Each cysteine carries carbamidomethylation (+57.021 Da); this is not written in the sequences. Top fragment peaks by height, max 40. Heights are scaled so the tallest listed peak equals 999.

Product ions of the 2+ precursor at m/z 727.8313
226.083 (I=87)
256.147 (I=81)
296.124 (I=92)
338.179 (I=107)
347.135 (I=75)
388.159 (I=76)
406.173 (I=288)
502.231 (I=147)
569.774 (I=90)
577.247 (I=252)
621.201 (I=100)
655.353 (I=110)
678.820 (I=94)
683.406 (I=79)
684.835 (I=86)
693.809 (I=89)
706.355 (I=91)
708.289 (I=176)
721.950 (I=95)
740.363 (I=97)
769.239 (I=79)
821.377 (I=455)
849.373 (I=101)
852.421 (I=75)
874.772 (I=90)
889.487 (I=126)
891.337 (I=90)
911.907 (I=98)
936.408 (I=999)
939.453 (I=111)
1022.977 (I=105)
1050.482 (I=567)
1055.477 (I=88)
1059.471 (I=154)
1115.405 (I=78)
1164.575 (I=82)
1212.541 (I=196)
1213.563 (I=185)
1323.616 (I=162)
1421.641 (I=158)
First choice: NQYIDLMNQCR
Probability: 0.99
PTMs: only the fixed ones
Formula: C59H95N19O20S2
Calculated mass: 1453.6442 Da
Precursor mass error: +2.6 ppm
Share of listed intensity explained: 42%
Cleavages seen: 6 of 10
Protein match: Protein FAM91A1 (Fam91a1, Q3UVG3)
Residues whose order the peaks leave open: N1-Q2, N8-R11
Matched peaks:
ion	m/z
y7	936.408
y6	821.377
b3	406.173
y4	577.247
y9	1212.541
y5	708.289
b4-NH3	502.231
b2-NH3	226.083
b3-H2O	388.159

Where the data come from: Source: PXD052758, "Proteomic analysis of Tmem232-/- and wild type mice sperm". The biological source of the sample is Mus musculus. Experimental condition: material: sperm from caudal epididymis; time: 8 weeks old; multiplexed genotypes: Tmem232 knockout and wild type. Cleavage enzyme: trypsin. MS used: timsTOF Pro. These are deconvoluted peaks, so an ion of higher charge, the precursor included, can appear at its 1+ m/z.